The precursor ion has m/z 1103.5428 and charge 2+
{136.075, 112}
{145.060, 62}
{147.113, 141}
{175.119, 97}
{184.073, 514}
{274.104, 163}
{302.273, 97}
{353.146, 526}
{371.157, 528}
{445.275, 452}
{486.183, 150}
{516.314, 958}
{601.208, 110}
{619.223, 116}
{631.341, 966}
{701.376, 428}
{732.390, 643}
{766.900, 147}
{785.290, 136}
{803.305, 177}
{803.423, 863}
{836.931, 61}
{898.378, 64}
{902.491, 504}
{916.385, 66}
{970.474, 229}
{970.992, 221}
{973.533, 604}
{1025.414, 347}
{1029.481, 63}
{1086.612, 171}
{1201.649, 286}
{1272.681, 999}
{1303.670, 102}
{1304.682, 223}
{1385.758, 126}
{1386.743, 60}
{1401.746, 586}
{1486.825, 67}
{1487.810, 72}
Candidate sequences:
* SGETEDTTIADLAVATN[+0.9840]AGQIK, 99%
Modifications: deamidation on N17; Chemical formula: C91H152N24O39; Backbone bonds with an ion: 16 of 21
Assignments:
{136.075, 112} unassigned
{145.060, 62} b2
{147.113, 141} y1
{175.119, 97} unassigned
{184.073, 514} unassigned
{274.104, 163} b3
{302.273, 97} unassigned
{353.146, 526} unassigned
{371.157, 528} unassigned
{445.275, 452} y4
{486.183, 150} b5-H2O
{516.314, 958} y5
{601.208, 110} b6-H2O
{619.223, 116} b6
{631.341, 966} y6
{701.376, 428} unassigned
{732.390, 643} y7
{766.900, 147} unassigned
{785.290, 136} unassigned
{803.305, 177} b8-H2O
{803.423, 863} y8
{836.931, 61} unassigned
{898.378, 64} unassigned
{902.491, 504} y9
{916.385, 66} b9-H2O
{970.474, 229} unassigned
{970.992, 221} unassigned
{973.533, 604} y10
{1025.414, 347} unassigned
{1029.481, 63} unassigned
{1086.612, 171} y11
{1201.649, 286} y12
{1272.681, 999} y13
{1303.670, 102} unassigned
{1304.682, 223} unassigned
{1385.758, 126} y14
{1386.743, 60} unassigned
{1401.746, 586} unassigned
{1486.825, 67} y15
{1487.810, 72} unassigned

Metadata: Digestion: trypsin. Spectrometer: Q Exactive.